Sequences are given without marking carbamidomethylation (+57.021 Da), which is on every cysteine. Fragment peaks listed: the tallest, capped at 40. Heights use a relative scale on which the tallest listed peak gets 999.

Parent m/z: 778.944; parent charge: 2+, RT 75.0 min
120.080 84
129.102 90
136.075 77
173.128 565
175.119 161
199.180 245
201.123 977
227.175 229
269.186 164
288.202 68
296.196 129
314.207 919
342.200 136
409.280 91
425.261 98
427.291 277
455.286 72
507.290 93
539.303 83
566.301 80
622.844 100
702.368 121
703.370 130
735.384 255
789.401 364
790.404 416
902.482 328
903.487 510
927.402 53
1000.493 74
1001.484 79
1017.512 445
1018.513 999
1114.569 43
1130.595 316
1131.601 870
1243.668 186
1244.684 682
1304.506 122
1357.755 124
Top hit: SLILLDLSYNHLR - near certain, 99%
Molecular formula: C71H117N19O20
Calculated mass: 1555.8722 Da
Explained intensity: 55%
Bonds covered: 11 of 12
Precursor neutral mass: 1555.873 Da
Identified fragments: 136.08 (immonium Y), 173.13 (a2), 175.12 (y1), 199.18 (int. LI-CO), 201.12 (b2), 227.18 (int. LI), 288.20 (y2), 296.20 (b3-H2O), 314.21 (b3), 342.20 (int. LLD), 409.28 (b4-H2O), 425.26 (y3), 427.29 (b4), 455.29 (int. ILLD), 539.30 (y4), 702.37 (y5), 789.40 (y6), 902.48 (y7), 1000.49 (y8-NH3), 1017.51 (y8), 1130.60 (y9), 1243.67 (y10)

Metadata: The analysed material came from Homo sapiens. Sample conditions: material: aortic valve leaflet; extract: 4 M guanidine hydrochloride extract (core matrisome), deglycosylated. The protease here was trypsin. Precursors were fragmented using HCD; instrument: Q Exactive HF.